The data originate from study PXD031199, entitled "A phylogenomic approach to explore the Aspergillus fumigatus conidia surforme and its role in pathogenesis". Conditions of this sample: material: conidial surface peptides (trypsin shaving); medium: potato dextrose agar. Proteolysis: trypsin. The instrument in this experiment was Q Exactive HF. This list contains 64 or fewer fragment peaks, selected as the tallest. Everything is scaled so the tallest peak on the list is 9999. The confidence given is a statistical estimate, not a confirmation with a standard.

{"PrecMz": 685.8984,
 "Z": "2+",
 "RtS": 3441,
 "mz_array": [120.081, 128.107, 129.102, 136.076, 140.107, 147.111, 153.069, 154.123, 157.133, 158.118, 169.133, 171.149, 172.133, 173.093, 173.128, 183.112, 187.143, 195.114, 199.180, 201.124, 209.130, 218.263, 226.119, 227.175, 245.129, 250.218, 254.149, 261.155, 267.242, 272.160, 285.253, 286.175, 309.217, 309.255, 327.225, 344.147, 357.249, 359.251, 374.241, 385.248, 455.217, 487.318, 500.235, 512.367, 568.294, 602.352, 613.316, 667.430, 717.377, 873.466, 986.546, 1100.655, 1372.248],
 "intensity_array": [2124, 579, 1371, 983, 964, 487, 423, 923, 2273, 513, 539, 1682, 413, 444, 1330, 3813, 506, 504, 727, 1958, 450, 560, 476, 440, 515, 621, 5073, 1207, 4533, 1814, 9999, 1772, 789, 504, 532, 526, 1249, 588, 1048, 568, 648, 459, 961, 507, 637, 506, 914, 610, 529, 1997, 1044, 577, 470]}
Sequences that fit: {"VTALIGVDDLLNK": "99%"}
Modifications: none | Precursor error: +0.4 ppm | Share of listed intensity explained: 41% | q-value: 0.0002 | Precursor neutral mass: 1369.782 Da | Residues the ladder does not order: V1-T2, G6-V7
Identified fragments: 147.11 is y1; 261.16 is y2; 374.24 is y3; 487.32 is y4; 602.35 is y5; 717.38 is y6; 873.47 is y8; 986.55 is y9; 201.12 is b2; 272.16 is b3; 385.25 is b4; 129.10 is y1-H2O; 183.11 is b2-H2O; 254.15 is b3-H2O; 173.13 is a2; 357.25 is a4; 286.18 is int. TAL; 344.15 is int. DDL